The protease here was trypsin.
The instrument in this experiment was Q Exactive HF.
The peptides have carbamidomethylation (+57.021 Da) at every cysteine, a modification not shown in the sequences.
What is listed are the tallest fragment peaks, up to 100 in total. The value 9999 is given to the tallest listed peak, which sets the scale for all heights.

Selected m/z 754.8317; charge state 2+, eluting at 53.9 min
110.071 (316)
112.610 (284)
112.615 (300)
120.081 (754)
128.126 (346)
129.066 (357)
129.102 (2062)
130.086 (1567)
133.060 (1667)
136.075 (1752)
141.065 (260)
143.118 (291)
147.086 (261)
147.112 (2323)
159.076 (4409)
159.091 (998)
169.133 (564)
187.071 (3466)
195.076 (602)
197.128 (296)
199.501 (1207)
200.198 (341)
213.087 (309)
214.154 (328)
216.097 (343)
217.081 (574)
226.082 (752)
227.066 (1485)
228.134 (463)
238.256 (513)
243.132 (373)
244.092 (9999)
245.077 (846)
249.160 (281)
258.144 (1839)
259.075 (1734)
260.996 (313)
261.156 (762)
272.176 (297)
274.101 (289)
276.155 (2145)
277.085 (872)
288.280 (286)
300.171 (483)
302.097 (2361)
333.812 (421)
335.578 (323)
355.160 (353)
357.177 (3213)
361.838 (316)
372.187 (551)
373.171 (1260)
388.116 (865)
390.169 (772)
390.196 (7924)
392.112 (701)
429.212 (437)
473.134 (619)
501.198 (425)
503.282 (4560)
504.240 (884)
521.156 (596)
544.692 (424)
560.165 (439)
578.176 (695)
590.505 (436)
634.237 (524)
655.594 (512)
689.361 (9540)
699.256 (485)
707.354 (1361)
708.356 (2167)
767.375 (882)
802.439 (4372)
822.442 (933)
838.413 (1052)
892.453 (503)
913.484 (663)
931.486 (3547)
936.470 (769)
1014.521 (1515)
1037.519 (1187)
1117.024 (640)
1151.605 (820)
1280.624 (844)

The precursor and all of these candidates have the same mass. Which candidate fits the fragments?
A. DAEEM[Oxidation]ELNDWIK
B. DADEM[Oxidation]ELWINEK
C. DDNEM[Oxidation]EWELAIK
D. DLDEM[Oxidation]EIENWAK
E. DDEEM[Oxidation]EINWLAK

B, DADEM[Oxidation]ELWINEK. b and y ions matched to peaks: 2 for A, 10 for B, 1 for C, 1 for D and 1 for E.

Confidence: 0.99
Matched peaks: [(129.10, "y1-H2O"), (130.09, "y1-NH3"), (147.11, "y1"), (159.08, "a2"), (159.09, "immonium W"), (187.07, "b2"), (216.10, "internal NE-CO"), (217.08, "internal DE-CO"), (226.08, "internal NE-H2O"), (227.07, "internal DE-H2O"), (228.13, "internal IN"), (243.13, "internal EL"), (244.09, "internal NE"), (245.08, "internal DE"), (258.14, "y2-H2O"), (259.08, "internal EM[Oxidation]-H2O"), (272.18, "internal LW-CO"), (274.10, "a3"), (276.16, "y2"), (277.09, "internal EM[Oxidation]"), (300.17, "internal LW"), (302.10, "b3"), (357.18, "internal INE"), (372.19, "y3-H2O"), (373.17, "y3-NH3"), (390.17, "internal M[Oxidation]EL"), (390.20, "y3"), (392.11, "internal DEM[Oxidation]"), (429.21, "internal ELW"), (503.28, "y4"), (521.16, "internal DEM[Oxidation]E"), (560.17, "b5-H2O"), (578.18, "b5"), (689.36, "y5"), (802.44, "y6"), (913.48, "y7-H2O"), (931.49, "y7"), (1014.52, "y8-CH4SO")]